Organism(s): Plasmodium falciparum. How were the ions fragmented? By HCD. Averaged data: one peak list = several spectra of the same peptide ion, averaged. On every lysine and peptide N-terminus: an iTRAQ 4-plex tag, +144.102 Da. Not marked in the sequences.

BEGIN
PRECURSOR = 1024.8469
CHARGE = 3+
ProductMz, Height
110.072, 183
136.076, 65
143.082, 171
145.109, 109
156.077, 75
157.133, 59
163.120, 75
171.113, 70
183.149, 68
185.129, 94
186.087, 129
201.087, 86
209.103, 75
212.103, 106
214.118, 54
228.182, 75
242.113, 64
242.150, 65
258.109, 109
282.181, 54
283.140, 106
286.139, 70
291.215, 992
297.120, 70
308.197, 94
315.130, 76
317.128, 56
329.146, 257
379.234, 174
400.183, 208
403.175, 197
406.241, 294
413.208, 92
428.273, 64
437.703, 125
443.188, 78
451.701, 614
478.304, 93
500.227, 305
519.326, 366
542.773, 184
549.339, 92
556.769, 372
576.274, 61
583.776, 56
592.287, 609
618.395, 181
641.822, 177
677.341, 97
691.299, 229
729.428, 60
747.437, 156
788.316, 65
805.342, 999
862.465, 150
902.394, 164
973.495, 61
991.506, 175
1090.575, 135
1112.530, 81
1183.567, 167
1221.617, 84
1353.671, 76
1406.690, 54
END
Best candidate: HMYDNPPIAVAIAEGQMVEDEVLDK
Est. probability: 99%
Calculated monoisotopic mass: 3071.5187 Da
Explained intensity: 84%
Bonds covered: 20 of 24
Order not shown by the fragments: H1-M2, I12-E14, G15-Q16
Fragment ions: {"110.072": "imm. H", "136.076": "imm. Y", "145.109": "whole tag", "157.133": "IA-CO internal", "171.113": "AV internal", "185.129": "IA internal", "186.087": "GQ internal", "201.087": "AE internal", "212.103": "NP internal", "242.150": "AVA internal", "258.109": "AEG internal", "282.181": "PIA internal", "291.215": "y1", "297.120": "EGQ-H2O internal", "308.197": "PPI internal", "315.130": "EGQ internal", "317.128": "GQM internal", "379.234": "PPIA internal", "403.175": "b5²⁺", "406.241": "y2", "413.208": "b2", "443.188": "b6-NH3²⁺", "451.701": "b6²⁺", "478.304": "PPIAV internal", "500.227": "b7²⁺", "519.326": "y3", "549.339": "PPIAVA internal", "556.769": "b8²⁺", "576.274": "b3", "583.776": "b9-NH3²⁺", "592.287": "b9²⁺", "618.395": "y4", "641.822": "b10²⁺", "677.341": "b11²⁺", "691.299": "b4", "729.428": "y5-H2O", "747.437": "y5", "788.316": "b5-NH3", "805.342": "b5", "862.465": "y6", "902.394": "b6", "973.495": "y7-H2O", "991.506": "y7", "1090.575": "y8", "1112.530": "b8", "1183.567": "b9", "1221.617": "y9", "1353.671": "b11", "1406.690": "y11"}